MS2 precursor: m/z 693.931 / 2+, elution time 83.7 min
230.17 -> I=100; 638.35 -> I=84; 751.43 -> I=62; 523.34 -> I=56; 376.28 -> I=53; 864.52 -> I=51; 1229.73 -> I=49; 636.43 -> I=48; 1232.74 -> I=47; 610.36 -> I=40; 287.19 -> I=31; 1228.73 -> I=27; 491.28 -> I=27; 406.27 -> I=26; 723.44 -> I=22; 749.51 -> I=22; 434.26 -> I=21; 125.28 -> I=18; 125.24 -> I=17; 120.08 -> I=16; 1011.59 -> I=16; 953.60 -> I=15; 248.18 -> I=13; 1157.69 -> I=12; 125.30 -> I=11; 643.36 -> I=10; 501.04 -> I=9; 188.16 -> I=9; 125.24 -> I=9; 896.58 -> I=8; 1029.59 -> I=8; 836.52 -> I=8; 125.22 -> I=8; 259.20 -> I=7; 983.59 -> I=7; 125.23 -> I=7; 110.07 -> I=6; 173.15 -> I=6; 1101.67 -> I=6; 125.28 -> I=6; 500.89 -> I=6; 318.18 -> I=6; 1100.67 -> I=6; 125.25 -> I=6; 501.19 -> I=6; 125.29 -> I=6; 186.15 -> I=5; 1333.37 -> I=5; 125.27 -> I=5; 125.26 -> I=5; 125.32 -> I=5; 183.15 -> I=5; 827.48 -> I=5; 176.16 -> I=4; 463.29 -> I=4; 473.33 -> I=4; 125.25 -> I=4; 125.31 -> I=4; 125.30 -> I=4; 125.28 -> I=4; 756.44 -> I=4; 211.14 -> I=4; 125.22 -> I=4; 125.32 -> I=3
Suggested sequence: (tmt)-GFGFILFK(tmt) - almost certain
Molecular formula: C65[13C]8H109N11[15N]2O13
Calculated monoisotopic mass: 1385.8477 Da
Share of listed intensity explained: 67%
Cleavages seen: 7 of 7
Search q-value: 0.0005
Interpreted peaks: {"120.08": "immonium F", "230.17": "whole tag", "259.20": "a1", "287.19": "b1", "318.18": "internal-GFI", "376.28": "y1", "406.27": "a2", "434.26": "b2", "463.29": "a3", "491.28": "b3", "523.34": "y2", "610.36": "a4", "636.43": "y3", "638.35": "b4", "723.44": "a5", "749.51": "y4", "751.43": "b5", "836.52": "a6", "864.52": "b6", "896.58": "y5", "953.60": "y6", "983.59": "a7", "1011.59": "b7", "1100.67": "y7", "1101.67": "y7 M+1"}

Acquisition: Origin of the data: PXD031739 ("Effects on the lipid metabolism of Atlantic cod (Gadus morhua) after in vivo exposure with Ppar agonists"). This sample is of Gadus morhua origin. Experimental condition: material: liver. Cleaved with trypsin. Note that the data were acquired on Q Exactive with HCD fragmentation.